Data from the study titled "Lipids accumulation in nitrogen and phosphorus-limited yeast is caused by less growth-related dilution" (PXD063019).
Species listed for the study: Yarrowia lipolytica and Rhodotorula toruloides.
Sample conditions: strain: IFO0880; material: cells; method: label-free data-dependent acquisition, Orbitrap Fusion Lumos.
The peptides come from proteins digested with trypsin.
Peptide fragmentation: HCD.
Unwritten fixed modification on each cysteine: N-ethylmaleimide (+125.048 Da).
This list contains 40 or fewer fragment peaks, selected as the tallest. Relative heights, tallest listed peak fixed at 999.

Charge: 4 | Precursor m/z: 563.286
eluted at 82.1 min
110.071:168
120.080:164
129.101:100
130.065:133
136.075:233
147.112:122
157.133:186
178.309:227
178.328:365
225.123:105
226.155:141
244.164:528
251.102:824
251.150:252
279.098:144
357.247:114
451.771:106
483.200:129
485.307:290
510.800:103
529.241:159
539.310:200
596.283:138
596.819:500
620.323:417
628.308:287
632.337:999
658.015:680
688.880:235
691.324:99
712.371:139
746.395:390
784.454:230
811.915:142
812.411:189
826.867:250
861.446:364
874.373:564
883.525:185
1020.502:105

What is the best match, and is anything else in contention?
DYIHVMDLADGHVDALGALPK
P(correct): 99%

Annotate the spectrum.
ion	m/z
imm(H)	110.07
y1-18	129.10
imm(Y)	136.08
y1	147.11
y2-18	226.16
y2	244.16
a2	251.10
int IH	251.15
b2	279.10
y3	357.25
int HVMD	483.20
y5	485.31
y10^2+	510.80
b4	529.24
y11^2+	539.31
y12^2+	596.82
y18^3+	620.32
b5	628.31
y13^2+	632.34
y19^3+	658.02
y14^2+	688.88
y20^3+	712.37
y15^2+	746.40
y8	784.45
y16^2+	811.92
y16^2+ iso1	812.41
b15^2+	826.87
y17^2+	861.45
b7	874.37
y9	883.53